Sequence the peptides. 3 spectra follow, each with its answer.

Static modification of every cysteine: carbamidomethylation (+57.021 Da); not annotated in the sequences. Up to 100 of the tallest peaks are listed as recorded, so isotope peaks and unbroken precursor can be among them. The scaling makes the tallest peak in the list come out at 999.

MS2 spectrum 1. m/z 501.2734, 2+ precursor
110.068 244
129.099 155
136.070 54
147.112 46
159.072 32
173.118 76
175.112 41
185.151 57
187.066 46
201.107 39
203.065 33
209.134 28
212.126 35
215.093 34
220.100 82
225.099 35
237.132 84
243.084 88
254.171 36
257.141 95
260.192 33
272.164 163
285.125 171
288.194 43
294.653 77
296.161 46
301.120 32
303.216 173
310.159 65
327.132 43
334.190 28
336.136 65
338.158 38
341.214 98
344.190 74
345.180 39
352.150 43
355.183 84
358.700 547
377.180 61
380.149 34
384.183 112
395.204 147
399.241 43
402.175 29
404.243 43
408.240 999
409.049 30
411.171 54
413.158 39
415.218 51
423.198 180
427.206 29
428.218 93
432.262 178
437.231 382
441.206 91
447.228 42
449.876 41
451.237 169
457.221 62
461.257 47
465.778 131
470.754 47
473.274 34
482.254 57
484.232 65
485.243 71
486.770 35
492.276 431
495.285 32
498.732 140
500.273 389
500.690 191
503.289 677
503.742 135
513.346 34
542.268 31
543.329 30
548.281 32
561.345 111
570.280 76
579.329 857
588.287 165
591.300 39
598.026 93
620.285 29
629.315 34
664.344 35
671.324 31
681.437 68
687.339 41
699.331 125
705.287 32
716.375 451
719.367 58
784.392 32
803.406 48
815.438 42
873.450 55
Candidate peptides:
1. ADVHFERK, 0.99
Fragment annotation: 147.112 -> y1; 159.072 -> a2; 187.066 -> b2; 303.216 -> y2; 358.700 -> y5²⁺; 395.204 -> a4; 399.241 -> y6-H2O²⁺; 408.240 -> y6²⁺; 415.218 -> y3-NH3; 423.198 -> b4; 428.218 -> b7²⁺; 432.262 -> y3; 457.221 -> y7-NH3²⁺; 492.276 -> p-H2O²⁺; 570.280 -> b5; 579.329 -> y4; 671.324 -> a6; 699.331 -> b6; 716.375 -> y5; 815.438 -> y6

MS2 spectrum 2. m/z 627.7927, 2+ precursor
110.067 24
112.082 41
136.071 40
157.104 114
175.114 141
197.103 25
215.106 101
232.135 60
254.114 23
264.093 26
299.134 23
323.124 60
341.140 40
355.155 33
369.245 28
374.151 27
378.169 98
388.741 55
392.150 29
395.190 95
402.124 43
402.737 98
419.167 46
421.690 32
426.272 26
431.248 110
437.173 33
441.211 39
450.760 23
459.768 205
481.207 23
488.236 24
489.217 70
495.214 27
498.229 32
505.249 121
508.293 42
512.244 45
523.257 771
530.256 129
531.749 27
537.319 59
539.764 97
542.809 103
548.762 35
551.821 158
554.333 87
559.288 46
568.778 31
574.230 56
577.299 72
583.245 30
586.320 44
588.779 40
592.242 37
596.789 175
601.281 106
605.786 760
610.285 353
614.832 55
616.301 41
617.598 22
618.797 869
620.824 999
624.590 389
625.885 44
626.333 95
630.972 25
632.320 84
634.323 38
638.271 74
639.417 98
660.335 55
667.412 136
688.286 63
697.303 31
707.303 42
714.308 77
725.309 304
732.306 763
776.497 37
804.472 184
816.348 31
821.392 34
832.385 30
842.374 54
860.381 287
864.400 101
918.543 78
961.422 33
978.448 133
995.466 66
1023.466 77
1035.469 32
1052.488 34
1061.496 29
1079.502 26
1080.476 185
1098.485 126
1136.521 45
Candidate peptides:
1. TGTNRSDQYGR, 0.99
Fragment annotation: 112.082 -> immonium R-NH3; 136.071 -> immonium Y; 157.104 -> y1-H2O; 175.114 -> y1; 215.106 -> y2-NH3; 232.135 -> y2; 374.151 -> b4; 378.169 -> y3-NH3; 395.190 -> y3; 421.690 -> b8-H2O²⁺; 441.211 -> y7²⁺; 489.217 -> y8-H2O²⁺; 498.229 -> y8²⁺; 505.249 -> y4-H2O; 512.244 -> b9²⁺; 523.257 -> y4; 530.256 -> b5; 531.749 -> b10-H2O²⁺; 539.764 -> y9-H2O²⁺; 548.762 -> y9²⁺; 568.778 -> y10-NH3²⁺; 618.797 -> p-H2O²⁺; 638.271 -> y5; 707.303 -> y6-H2O; 714.308 -> b7-H2O; 725.309 -> y6; 732.306 -> b7; 832.385 -> a8; 842.374 -> b8-H2O; 860.381 -> b8; 864.400 -> y7-NH3; 978.448 -> y8-NH3; 995.466 -> y8; 1023.466 -> b9; 1079.502 -> y9-NH3; 1080.476 -> b10; 1136.521 -> y10-NH3

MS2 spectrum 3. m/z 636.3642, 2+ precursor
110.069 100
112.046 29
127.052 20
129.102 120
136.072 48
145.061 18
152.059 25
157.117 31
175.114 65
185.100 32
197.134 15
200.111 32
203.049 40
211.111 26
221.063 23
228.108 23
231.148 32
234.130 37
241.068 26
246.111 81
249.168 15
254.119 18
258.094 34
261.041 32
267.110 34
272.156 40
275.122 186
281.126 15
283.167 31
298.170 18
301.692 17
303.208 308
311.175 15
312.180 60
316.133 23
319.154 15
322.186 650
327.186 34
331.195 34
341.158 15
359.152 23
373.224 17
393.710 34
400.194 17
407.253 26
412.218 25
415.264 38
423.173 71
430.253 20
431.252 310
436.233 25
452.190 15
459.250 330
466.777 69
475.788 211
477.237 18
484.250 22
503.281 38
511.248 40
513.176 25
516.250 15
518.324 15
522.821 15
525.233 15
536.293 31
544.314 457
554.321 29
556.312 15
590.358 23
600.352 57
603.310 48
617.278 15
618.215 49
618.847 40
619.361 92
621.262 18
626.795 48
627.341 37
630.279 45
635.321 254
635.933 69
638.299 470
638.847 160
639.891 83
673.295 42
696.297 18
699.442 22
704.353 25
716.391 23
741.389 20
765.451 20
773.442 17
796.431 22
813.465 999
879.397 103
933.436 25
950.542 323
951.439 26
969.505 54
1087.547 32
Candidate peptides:
1. AIHHPNVAEKR, 0.99
Fragment annotation: 110.069 -> immonium H; 175.114 -> y1; 275.122 -> int(HH); 301.692 -> y5²⁺; 303.208 -> y2; 311.175 -> int(PNV); 322.186 -> b3; 412.218 -> b8-NH3²⁺; 431.252 -> a4; 459.250 -> b4; 503.281 -> y4; 511.248 -> int(PNVAE); 556.312 -> b5; 627.341 -> p-H2O²⁺; 716.391 -> y6; 796.431 -> y7-NH3; 813.465 -> y7; 950.542 -> y8; 969.505 -> b9; 1087.547 -> y9

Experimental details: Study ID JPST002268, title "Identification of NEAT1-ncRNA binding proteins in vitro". Material from Homo sapiens was analysed. The digesting enzyme was trypsin.